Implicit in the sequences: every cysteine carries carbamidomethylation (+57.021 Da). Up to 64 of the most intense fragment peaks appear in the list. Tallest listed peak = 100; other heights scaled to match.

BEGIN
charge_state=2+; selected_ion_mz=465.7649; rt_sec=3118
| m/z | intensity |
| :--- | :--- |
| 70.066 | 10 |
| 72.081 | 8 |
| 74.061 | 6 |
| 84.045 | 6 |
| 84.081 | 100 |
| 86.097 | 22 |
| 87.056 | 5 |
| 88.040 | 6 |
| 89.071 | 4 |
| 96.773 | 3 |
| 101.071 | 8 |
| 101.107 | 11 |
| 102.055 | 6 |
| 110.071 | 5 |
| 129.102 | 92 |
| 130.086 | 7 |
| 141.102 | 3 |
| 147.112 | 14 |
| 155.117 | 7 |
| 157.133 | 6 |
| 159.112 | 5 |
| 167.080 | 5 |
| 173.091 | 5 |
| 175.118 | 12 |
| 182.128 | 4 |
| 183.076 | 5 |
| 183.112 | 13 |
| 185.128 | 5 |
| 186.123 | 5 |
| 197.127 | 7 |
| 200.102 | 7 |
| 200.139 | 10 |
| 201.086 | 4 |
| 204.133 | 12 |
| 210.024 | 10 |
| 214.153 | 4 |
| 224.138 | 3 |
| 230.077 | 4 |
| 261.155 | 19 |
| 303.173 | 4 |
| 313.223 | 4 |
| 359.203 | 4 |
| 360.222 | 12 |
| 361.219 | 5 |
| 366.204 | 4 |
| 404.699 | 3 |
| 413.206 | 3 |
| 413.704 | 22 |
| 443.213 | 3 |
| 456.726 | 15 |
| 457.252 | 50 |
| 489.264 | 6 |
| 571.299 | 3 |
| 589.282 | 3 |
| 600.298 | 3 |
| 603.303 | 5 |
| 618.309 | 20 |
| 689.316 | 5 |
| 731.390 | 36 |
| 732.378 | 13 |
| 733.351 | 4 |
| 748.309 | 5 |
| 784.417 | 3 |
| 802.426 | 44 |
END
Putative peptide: KAIEEVGGK
Conf.: near certain, 99%
Modified residues: none
Calculated mass: 929.5182 Da
Error: -3.2 ppm
Share of listed intensity explained: 70%
Bond coverage: 8 of 8
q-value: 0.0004
Neutral mass: 929.515 Da
Residues the ladder does not order: none
Fragment assignments:
147.112: y1
204.133: y2
261.155: y3
360.222: y4
489.264: y5
618.309: y6
731.390: y7
802.426: y8
200.139: b2
313.223: b3
784.417: b8
129.102: y1-H2O
130.086: y1-NH3
186.123: y2-H2O
600.298: y6-H2O
182.128: b2-H2O
183.112: b2-NH3
101.107: a1
457.252: parent-NH3++
157.133: internal AI-CO
185.128: internal AI
443.213: internal AIEE
72.081: imm V
84.045: imm E-H2O
84.081: imm K-NH3
86.097: imm L/I
102.055: imm E

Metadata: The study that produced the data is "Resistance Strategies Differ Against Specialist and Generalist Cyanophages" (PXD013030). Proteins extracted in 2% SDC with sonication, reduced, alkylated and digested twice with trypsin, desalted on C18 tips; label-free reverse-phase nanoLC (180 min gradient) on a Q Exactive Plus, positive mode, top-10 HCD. Conditions of this sample: organism: Synechococcus; treatment: cyanophage infection. The digestion used trypsin. Fragmented using HCD.